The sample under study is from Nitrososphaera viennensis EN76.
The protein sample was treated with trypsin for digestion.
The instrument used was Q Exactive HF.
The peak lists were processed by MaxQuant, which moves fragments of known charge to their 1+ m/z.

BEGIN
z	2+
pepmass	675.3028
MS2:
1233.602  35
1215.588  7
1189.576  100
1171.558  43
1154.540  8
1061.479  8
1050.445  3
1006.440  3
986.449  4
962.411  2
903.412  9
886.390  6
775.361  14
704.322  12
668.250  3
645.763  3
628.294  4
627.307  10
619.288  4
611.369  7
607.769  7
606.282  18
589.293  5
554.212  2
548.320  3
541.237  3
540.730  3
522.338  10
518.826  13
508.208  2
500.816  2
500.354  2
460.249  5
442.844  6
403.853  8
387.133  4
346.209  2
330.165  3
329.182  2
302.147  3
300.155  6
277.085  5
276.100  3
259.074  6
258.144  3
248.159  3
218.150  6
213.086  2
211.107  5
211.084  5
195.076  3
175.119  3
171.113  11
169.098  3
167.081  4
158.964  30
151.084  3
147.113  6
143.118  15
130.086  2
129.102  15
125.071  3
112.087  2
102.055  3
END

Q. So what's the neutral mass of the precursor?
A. Evaluating 2 × (m/z − 1.00728) gives 1348.591 Da.

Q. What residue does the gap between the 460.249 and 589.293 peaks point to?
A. Between the peaks lies a gap of 129.044, matching glutamate (E), for which the residue mass is 129.043.

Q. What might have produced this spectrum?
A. GLEM[Oxidation]QADENQAK
Confidence: secure

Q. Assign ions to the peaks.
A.
147.113	y1 +K
218.150	y2 +A
346.209	y3 +Q
460.249	y4 +N
589.293	y5 +E
704.322	y6 +D
775.361	y7 +A
903.412	y8 +Q
1050.445	y9 +M[Oxidation]
171.113	b2 +GL
300.155	b3 +E
129.102	y1-H2O
130.086	y1-NH3
329.182	y3-NH3
886.390	y8-NH3
986.449	y9-CH4SO
143.118	a2
102.055	imm E